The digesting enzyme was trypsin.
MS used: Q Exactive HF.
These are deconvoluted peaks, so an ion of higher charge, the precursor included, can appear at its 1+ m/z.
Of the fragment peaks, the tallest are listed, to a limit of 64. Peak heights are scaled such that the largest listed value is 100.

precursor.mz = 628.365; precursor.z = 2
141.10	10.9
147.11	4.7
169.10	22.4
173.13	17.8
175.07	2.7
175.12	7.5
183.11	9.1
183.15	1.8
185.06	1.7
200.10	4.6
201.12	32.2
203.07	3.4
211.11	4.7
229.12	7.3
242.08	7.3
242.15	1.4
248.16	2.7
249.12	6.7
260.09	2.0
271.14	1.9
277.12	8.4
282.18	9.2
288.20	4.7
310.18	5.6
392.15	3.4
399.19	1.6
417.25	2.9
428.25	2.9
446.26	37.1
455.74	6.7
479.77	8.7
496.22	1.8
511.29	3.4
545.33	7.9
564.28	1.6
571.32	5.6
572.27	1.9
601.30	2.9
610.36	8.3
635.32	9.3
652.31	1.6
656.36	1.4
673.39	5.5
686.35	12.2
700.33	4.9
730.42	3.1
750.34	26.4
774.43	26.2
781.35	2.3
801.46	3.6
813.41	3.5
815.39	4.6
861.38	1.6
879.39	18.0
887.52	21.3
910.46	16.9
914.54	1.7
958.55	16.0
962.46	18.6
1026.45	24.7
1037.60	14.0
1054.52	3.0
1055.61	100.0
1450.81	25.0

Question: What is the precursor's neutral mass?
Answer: 1254.715 Da = 2 × (m/z − 1.00728).

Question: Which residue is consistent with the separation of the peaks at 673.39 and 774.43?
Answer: With a residue mass of 101.05, threonine (T) matches the gap of 101.04.

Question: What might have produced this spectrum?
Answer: SLPALTQVPTTK - very high

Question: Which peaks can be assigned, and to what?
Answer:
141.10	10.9 PA-CO internal
147.11	4.7 y1
169.10	22.4 PA internal
173.13	17.8 a2
175.07	2.7 n/a
175.12	7.5 n/a
183.11	9.1 b2-H2O
183.15	1.8 n/a
185.06	1.7 n/a
200.10	4.6 n/a
201.12	32.2 b2
203.07	3.4 n/a
211.11	4.7 n/a
229.12	7.3 n/a
242.08	7.3 n/a
242.15	1.4 n/a
248.16	2.7 y2
249.12	6.7 n/a
260.09	2.0 n/a
271.14	1.9 n/a
277.12	8.4 n/a
282.18	9.2 LPA internal
288.20	4.7 n/a
310.18	5.6 n/a
392.15	3.4 n/a
399.19	1.6 n/a
417.25	2.9 n/a
428.25	2.9 y4-H2O
446.26	37.1 y4
455.74	6.7 n/a
479.77	8.7 n/a
496.22	1.8 n/a
511.29	3.4 PALTQ internal
545.33	7.9 y5
564.28	1.6 n/a
571.32	5.6 n/a
572.27	1.9 n/a
601.30	2.9 n/a
610.36	8.3 PALTQV internal
635.32	9.3 n/a
652.31	1.6 n/a
656.36	1.4 y6-NH3
673.39	5.5 y6
686.35	12.2 n/a
700.33	4.9 n/a
730.42	3.1 n/a
750.34	26.4 n/a
774.43	26.2 y7
781.35	2.3 n/a
801.46	3.6 n/a
813.41	3.5 n/a
815.39	4.6 n/a
861.38	1.6 n/a
879.39	18.0 n/a
887.52	21.3 y8
910.46	16.9 n/a
914.54	1.7 n/a
958.55	16.0 y9
962.46	18.6 n/a
1026.45	24.7 n/a
1037.60	14.0 y10-H2O
1054.52	3.0 n/a
1055.61	100.0 y10
1450.81	25.0 n/a

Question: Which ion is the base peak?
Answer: The ion observed at m/z 1055.61 is y10. It represents the last 10 residues (PALTQVPTTK), charge 1+.

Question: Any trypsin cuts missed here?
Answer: None.